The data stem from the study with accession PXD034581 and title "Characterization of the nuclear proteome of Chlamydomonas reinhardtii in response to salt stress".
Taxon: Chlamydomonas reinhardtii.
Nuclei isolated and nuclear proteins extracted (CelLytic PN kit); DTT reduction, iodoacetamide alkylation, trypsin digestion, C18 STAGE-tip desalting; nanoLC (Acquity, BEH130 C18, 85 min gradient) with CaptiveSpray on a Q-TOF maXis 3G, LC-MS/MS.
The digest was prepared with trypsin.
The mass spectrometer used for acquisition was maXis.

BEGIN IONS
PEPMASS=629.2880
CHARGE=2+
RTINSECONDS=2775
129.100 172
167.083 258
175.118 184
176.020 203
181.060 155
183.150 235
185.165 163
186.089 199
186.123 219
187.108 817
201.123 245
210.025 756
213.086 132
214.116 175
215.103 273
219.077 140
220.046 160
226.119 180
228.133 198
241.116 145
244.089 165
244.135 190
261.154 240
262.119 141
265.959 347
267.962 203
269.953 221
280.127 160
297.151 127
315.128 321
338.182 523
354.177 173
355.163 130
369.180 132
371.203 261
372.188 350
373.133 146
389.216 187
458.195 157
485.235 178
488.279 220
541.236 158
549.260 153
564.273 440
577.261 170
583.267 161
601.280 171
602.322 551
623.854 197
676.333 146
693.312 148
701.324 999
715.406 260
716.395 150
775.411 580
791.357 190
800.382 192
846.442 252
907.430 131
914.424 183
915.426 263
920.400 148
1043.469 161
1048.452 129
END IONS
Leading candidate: DVENVAYEYR - 0.99
Calculated mass: 1256.5673 Da | Precursor error: -4.7 ppm | Bonds covered: 7 of 9 | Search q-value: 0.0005 | Precursor neutral mass: 1256.561 Da
Peaks accounted for: 175.118: y1, 338.182: y2, 701.324: y5, 800.382: y6, 914.424: y7, 1043.469: y8, 215.103: b2, 458.195: b4, 791.357: b7, 920.400: b8, 187.108: a2